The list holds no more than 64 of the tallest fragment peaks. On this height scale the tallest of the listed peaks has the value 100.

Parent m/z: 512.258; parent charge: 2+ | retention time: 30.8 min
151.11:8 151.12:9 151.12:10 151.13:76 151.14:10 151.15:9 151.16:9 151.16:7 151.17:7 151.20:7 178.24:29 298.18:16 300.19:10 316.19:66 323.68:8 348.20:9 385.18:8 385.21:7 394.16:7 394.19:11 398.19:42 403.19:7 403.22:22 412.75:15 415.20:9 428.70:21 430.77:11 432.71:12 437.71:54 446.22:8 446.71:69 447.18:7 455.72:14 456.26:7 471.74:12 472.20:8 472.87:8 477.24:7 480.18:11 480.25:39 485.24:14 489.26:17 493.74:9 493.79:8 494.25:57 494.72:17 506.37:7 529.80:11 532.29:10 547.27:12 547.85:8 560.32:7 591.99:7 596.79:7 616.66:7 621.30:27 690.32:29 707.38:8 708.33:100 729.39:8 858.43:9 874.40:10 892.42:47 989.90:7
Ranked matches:
#1 LPHEGSSPSL - high, 99%
Mods: none; Chemical formula: C44H70N12O16; Explained intensity: 48%; From protein: Histone-lysine N-methyltransferase 2D (KMT2D, O14686); Organism: Homo sapiens; Stretches of unproven order: P2-H3, G5-S6
Ion assignments: 298.18 y3-18, 316.19 y3, 348.20 b3, 385.21 y4-18, 394.19 b8-18^2+, 398.19 y8-18^2+, 403.19 b8^2+, 403.22 y4, 437.71 b9-18^2+, 446.71 b9^2+, 455.72 y9^2+, 477.24 b4, 547.27 y6, 621.30 b6, 690.32 b7-18, 708.33 b7, 874.40 b9-18, 892.42 b9

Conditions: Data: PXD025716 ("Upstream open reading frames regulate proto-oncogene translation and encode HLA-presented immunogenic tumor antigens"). Derived from Homo sapiens. Experimental condition: material: CD34-enriched hematopoietic progenitor cells from mobilized blood; clinical group: benign (no hematological malignancy); extract: HLA class I peptides (W6/32 immunoaffinity); method: nano-LC-MS/MS, Orbitrap Fusion Lumos, CID, positive. The peptides were analyzed without enzymatic digestion. The method of fragmentation was CID.